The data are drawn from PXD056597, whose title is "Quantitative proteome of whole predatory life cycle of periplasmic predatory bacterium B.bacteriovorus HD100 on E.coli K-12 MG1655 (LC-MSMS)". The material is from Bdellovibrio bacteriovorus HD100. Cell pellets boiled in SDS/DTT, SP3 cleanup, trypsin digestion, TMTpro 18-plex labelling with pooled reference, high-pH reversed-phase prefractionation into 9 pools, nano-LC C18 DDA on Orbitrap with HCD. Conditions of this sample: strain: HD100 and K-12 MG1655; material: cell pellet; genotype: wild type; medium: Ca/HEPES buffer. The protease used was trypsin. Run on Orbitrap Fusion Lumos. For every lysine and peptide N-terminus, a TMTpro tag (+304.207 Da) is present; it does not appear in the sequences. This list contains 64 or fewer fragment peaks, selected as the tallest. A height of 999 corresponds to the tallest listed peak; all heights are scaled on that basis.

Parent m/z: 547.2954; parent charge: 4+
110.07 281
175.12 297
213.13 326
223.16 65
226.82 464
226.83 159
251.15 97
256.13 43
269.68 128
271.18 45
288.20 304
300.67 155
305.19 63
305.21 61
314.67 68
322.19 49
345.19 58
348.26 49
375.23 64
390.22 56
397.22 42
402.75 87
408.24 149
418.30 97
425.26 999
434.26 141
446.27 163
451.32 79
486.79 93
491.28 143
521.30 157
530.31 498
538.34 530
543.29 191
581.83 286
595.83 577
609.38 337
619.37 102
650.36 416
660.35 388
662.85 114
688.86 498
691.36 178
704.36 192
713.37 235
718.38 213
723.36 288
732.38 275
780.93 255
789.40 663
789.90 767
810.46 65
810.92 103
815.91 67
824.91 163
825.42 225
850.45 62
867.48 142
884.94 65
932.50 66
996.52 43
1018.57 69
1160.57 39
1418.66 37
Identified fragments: 175.12 -> y1 +R; 288.20 -> y2 +I; 425.26 -> y3 +H; 213.13 -> y3(2+); 538.34 -> y4 +I; 269.68 -> y4(2+); 609.38 -> y5 +A; 305.19 -> y5(2+); 810.46 -> y7 +SN; 867.48 -> y8 +G; 996.52 -> y9 +E; 884.94 -> y16(2+); 418.30 -> b1 +L; 402.75 -> b4(2+) +ETR; 486.79 -> b6(2+) +PA; 530.31 -> b7(2+) +S; 595.83 -> b8(2+) +M; 660.35 -> b9(2+) +E; 688.86 -> b10(2+) +G; 732.38 -> b11(2+) +S; 789.40 -> b12(2+) +N; 824.91 -> b13(2+) +A; 271.18 -> y2-NH3; 408.24 -> y3-NH3; 397.22 -> y7-NH3(2+); 850.45 -> y8-NH3; 521.30 -> b7-H2O(2+); 815.91 -> b13-H2O(2+); 223.16 -> internal-IH-CO; 251.15 -> internal-IH; 256.13 -> internal-PAS; 322.19 -> internal-AIH; 110.07 -> imm. H; 305.21 -> cleaved tag; 789.90 -> b12(2+) iso1; 825.42 -> b13(2+) iso1
Best candidate: LETRPASMEGSNAIHIR (confidence 99%)
Molecular formula: C86[13C]7H157N27[15N]2O29S
Monoisotopic mass: 2185.1598 Da
Intensity explained: 67%
Bonds covered: 13 of 16
Source protein: Flp pilus assembly protein TadA (TadA, Q6MRH3)
Position in protein: 530-546
Organism: Bdellovibrio bacteriovorus